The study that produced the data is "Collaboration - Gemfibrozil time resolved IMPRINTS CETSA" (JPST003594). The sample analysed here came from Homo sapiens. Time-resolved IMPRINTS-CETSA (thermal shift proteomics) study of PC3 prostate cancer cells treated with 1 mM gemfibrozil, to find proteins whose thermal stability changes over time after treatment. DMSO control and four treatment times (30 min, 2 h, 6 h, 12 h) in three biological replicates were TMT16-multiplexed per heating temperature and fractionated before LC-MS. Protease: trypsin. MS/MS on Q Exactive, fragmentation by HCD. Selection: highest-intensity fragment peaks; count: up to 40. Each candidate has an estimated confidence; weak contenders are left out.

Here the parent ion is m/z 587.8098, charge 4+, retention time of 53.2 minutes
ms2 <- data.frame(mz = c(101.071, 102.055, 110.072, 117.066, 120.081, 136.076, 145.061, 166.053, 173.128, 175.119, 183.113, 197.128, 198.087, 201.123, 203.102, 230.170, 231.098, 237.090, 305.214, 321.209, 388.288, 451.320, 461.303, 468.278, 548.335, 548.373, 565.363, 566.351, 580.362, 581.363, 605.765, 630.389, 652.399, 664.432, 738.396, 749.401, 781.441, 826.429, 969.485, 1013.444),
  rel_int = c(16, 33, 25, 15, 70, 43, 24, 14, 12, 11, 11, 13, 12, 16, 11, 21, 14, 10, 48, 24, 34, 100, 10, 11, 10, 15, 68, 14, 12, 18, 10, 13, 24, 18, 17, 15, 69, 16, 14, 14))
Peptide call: SGGGGDIHQGFQSLLTEVNK[TMTpro]
Conf.: probable
PTMs: a TMTpro tag on K20
Formula: C95[13C]7H163N27[15N]2O34
Precursor error: +0.3 ppm
Explained intensity: 48%
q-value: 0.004
Precursor neutral mass: 2347.210 Da
What each peak is:
y1: 451.320
y2: 565.363
y3: 664.432
b2: 145.061
b11: 1013.444
y2-NH3: 548.335
b13-H2O++: 605.765
a2: 117.066
imm(Q): 101.071
imm(E): 102.055
imm(H): 110.072
imm(F): 120.081
tag ion: 305.214